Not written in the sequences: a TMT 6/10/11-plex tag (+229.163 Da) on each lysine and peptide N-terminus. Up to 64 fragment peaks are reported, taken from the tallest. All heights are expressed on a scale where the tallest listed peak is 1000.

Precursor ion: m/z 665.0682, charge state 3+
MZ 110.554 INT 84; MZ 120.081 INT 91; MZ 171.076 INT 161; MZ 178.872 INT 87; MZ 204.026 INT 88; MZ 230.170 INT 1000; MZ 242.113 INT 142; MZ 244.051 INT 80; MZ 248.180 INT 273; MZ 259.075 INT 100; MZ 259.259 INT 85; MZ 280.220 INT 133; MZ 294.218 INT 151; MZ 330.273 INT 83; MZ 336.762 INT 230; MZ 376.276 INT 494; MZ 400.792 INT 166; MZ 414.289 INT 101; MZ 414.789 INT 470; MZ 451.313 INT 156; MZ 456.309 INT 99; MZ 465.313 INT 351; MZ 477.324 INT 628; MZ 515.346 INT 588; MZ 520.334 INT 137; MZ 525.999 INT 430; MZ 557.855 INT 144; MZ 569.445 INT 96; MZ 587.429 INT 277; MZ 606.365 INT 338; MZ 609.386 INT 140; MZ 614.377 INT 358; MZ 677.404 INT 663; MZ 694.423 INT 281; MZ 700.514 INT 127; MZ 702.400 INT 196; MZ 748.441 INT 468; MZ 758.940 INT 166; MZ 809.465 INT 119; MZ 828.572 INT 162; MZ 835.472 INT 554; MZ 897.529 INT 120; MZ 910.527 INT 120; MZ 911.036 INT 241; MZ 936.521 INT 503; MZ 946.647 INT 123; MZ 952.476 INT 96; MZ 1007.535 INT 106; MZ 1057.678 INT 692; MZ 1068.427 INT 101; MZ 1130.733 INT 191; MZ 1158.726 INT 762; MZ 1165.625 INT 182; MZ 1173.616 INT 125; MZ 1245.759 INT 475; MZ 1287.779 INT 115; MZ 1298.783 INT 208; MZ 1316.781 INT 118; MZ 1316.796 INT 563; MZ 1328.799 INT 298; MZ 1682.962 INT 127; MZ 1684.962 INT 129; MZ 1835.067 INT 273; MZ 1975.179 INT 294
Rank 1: KIQTQTSAAETK
Confidence: 0.99
Not ruled out: none in contention
Modified residues: only the fixed ones | Mass error: +0.2 ppm | Matched intensity: 63%
Identified fragments:
y1 376.276
y2 477.324
y3 606.365
y4 677.404
y5 748.441
y6 835.472
y7 936.521
y9 1165.625
b1 587.429
b1²⁺ 294.218
b2 700.514
b3 828.572
b3²⁺ 414.789
b4²⁺ 465.313
b5 1057.678
b6 1158.726
b7 1245.759
b8 1316.796
b9²⁺ 694.423
b10²⁺ 758.940
b11²⁺ 809.465
b4-H2O²⁺ 456.309
b5-H2O²⁺ 520.334
b7-H2O²⁺ 614.377
b8-H2O 1298.783
a6 1130.733
tag ion 230.170

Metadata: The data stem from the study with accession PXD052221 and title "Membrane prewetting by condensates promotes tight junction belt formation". The specimen is from Canis lupus familiaris. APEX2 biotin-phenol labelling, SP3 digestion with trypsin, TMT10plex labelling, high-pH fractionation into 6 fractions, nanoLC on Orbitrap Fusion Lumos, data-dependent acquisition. The sample: strain: MDCK-II. Proteins were cut into peptides with trypsin. MS/MS acquired on Orbitrap Fusion Lumos.